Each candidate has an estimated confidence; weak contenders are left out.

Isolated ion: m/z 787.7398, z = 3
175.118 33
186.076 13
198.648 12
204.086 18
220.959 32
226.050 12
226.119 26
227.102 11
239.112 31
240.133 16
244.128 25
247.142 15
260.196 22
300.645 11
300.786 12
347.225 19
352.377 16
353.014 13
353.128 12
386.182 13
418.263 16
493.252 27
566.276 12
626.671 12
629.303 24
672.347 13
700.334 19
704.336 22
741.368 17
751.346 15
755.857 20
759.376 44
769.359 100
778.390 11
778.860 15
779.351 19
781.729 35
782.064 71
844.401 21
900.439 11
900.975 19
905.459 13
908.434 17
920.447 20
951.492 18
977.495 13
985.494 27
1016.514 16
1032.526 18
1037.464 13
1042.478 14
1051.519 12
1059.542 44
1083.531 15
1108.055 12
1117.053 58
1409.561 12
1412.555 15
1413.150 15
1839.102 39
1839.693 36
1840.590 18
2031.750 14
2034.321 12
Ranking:
#1 KDSETGENIRQAASSLQQASLK: 90%
Molecular formula: C96H165N31O38
Precursor mass error: +1.9 ppm
Share of listed intensity explained: 34%
Neutral mass: 2360.198 Da
Assigned peaks:
175.118 33 ?
186.076 13 ?
198.648 12 ?
204.086 18 ?
220.959 32 ?
226.050 12 ?
226.119 26 b2-H2O
227.102 11 b2-NH3
239.112 31 ?
240.133 16 ?
244.128 25 b2
247.142 15 ?
260.196 22 y2
300.645 11 ?
300.786 12 ?
347.225 19 y3
352.377 16 ?
353.014 13 ?
353.128 12 ?
386.182 13 ?
418.263 16 y4
493.252 27 ?
566.276 12 ?
626.671 12 ?
629.303 24 ?
672.347 13 ?
700.334 19 ?
704.336 22 ?
741.368 17 ?
751.346 15 ?
755.857 20 ?
759.376 44 ?
769.359 100 ?
778.390 11 ?
778.860 15 b15-H2O^2
779.351 19 b15-NH3^2
781.729 35 precursor-H2O^3
782.064 71 precursor-NH3^3
844.401 21 b16^2
900.439 11 ?
900.975 19 y17^2
905.459 13 ?
908.434 17 b17^2
920.447 20 ?
951.492 18 y18^2
977.495 13 ?
985.494 27 ?
1016.514 16 ?
1032.526 18 ?
1037.464 13 ?
1042.478 14 b20-H2O^2
1051.519 12 b20^2
1059.542 44 y20^2
1083.531 15 ?
1108.055 12 b21^2
1117.053 58 y21^2
1409.561 12 ?
1412.555 15 ?
1413.150 15 ?
1839.102 39 ?
1839.693 36 ?
1840.590 18 ?
2031.750 14 ?
2034.321 12 ?

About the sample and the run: The sample under study is from Homo sapiens. Conditions of this sample: strain: HEK293; material: cell lysate; extract: GFP-Trap affinity pull-down. Proteolysis was carried out with trypsin. Instrument: Q Exactive HF-X, HCD.